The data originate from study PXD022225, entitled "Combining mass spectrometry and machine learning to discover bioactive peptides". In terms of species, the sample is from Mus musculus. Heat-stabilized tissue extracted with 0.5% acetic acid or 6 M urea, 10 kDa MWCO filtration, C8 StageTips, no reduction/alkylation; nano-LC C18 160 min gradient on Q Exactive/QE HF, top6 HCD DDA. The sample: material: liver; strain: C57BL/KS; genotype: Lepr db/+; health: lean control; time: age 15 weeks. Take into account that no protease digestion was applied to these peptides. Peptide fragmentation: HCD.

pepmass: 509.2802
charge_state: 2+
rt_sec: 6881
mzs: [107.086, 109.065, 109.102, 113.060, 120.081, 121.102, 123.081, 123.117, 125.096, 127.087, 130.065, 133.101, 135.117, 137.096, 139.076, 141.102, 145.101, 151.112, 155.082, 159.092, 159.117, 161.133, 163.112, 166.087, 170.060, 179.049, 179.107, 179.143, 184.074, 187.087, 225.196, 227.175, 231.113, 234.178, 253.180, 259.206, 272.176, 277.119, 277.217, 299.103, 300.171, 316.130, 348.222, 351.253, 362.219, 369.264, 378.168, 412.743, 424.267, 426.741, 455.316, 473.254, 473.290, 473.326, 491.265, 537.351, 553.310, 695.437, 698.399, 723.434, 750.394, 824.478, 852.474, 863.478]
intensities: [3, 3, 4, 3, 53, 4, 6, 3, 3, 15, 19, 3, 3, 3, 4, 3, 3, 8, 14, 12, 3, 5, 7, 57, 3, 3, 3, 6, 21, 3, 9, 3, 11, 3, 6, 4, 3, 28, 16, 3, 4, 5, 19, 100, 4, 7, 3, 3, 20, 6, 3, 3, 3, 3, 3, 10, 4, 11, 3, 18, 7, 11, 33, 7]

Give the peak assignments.
120.081 (F immonium), 127.087 (a2), 155.082 (b2), 159.092 (W immonium), 166.087 (y1), 272.176 (internal IW-28), 277.119 (y2-18), 300.171 (internal IW), 316.130 (internal WE), 362.219 (b6^2), 424.267 (b4), 426.741 (b7^2), 537.351 (b5), 695.437 (a6), 723.434 (b6), 750.394 (y5), 824.478 (a7), 852.474 (b7), 863.478 (y6)

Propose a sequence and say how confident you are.
  GPIRIWEF	near certain

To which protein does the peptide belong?
Long-chain fatty acid transport protein 5 (Slc27a5, Q4LDG0), residues 423 to 430.